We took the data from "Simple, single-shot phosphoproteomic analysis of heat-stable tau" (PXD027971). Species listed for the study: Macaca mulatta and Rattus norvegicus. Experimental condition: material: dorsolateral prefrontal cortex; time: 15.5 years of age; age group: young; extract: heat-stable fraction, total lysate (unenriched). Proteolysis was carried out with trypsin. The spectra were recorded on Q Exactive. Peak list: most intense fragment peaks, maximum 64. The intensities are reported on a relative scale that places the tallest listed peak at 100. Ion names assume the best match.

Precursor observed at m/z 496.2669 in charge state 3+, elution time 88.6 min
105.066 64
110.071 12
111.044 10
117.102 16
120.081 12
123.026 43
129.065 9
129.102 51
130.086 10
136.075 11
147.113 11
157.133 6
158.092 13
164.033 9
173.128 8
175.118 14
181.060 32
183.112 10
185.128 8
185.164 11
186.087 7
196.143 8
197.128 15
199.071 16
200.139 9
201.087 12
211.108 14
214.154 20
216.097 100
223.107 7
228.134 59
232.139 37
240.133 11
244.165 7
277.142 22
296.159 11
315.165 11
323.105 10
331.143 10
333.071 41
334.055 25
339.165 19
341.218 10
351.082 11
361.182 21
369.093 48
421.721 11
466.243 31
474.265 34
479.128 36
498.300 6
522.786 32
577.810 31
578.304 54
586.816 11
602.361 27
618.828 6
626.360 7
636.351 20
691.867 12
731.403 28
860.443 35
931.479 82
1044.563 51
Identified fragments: 175.118: y1 | 232.139: y2 | 361.182: y3 | 474.265: y4 | 602.361: y5 | 731.403: y6 | 860.443: y7 | 931.479: y8 | 466.243: y8^2+ | 1044.563: y9 | 522.786: y9^2+ | 586.816: y10^2+ | 636.351: y11^2+ | 216.097: b2 | 315.165: b3 | 158.092: y1-NH3 | 421.721: y7-H2O^2+ | 577.810: y10-H2O^2+ | 578.304: y10-NH3^2+ | 691.867: y12-NH3^2+ | 199.071: b2-NH3 | 157.133: IA-CO internal | 185.128: IA internal | 200.139: QV-CO internal | 201.087: AE internal | 228.134: QV internal | 341.218: VQI internal
Likeliest peptide: SQVQIAEEKLEGR - confident, 99%
Modified residues: none | Theoretical neutral mass: 1485.7787 Da | Explained intensity: 54% | Cleavages seen: 11 of 12 | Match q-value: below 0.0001